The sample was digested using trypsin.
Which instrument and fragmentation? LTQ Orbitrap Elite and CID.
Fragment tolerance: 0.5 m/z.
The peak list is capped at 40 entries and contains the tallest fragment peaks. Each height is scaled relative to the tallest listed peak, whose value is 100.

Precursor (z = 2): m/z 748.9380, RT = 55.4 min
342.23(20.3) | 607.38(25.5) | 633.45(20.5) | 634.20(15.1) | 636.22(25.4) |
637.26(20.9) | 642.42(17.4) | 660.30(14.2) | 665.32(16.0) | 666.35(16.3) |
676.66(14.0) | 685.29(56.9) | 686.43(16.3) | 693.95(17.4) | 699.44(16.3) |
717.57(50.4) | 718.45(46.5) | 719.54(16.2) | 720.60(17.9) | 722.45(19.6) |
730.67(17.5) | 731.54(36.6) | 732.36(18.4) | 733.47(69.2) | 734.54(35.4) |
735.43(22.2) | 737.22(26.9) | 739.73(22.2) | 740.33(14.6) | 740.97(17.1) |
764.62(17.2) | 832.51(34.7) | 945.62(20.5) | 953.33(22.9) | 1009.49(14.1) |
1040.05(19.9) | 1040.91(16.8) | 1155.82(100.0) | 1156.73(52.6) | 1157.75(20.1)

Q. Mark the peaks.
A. y7 733.47, y8 832.51, y9 945.62, y11 1155.82, y12++ 642.42, y13++ 699.44, b3 342.23, b6 665.32, b7 764.62, y7 M+1 734.54, y11 M+1 1156.73

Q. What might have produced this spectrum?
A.
  VNQPILVGTVSIEK - 0.99